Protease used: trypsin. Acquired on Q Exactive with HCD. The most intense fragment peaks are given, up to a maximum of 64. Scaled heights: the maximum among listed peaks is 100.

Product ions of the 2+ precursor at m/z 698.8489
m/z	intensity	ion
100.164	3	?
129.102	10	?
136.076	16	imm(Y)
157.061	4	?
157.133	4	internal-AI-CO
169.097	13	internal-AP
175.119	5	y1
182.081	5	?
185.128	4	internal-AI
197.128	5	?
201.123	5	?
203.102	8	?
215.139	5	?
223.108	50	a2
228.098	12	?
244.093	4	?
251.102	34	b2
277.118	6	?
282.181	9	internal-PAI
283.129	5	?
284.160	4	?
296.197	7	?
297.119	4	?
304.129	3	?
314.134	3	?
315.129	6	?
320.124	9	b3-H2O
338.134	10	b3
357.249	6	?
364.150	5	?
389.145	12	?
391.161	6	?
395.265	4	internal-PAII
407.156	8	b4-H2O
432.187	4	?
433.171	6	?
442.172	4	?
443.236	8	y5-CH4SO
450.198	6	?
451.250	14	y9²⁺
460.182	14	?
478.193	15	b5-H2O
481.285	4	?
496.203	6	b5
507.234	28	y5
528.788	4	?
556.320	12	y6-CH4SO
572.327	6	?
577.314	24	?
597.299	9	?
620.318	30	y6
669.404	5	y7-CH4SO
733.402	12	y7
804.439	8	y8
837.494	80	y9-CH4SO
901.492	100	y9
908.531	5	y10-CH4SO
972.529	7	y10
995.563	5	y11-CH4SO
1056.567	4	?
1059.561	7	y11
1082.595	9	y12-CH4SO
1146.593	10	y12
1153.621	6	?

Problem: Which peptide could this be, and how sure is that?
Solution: SYSSAPAIIGGM(ox)AR
Conf.: confident, 99%

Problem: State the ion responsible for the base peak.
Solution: m/z 901.492 = y9; the last 9 residues (PAIIGGMAR), charge 1+.

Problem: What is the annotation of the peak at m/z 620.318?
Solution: At m/z 620.318 the ion is y6, which denotes the last 6 residues (IGGMAR), charge 1+.

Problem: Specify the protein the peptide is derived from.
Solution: Acetyl-coenzyme A carboxylase carboxyl transferase subunit alpha (accA, Q5ZXE6), residues 91 to 104.

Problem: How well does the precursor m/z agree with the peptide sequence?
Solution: With a calculated m/z of 698.8481, the error comes to +1.1 ppm.